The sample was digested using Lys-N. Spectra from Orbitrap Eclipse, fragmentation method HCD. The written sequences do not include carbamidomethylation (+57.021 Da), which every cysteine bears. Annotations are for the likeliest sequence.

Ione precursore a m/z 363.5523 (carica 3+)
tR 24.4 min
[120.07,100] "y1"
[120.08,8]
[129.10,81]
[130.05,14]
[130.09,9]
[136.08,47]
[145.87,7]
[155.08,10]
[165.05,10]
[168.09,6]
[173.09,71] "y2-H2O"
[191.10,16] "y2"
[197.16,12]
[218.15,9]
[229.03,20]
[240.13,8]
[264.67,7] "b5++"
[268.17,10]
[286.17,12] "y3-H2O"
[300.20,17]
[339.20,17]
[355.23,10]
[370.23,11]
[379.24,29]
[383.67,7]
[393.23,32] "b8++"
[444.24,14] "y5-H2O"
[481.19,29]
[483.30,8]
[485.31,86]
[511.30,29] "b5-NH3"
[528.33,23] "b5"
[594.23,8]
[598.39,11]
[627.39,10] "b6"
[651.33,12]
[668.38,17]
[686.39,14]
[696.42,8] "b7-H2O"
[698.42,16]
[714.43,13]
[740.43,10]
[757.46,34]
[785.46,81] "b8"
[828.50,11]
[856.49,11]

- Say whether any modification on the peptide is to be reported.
  No, nothing to report.

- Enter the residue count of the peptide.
  Residues: 11.

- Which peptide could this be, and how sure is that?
  KRTAAVSAIAT
Reliability: 0.99

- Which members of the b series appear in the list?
  b5, b6 and b8.

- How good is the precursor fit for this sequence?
  The expected m/z is 363.5523, making the error +0.1 ppm.

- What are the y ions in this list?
  y1 and y2.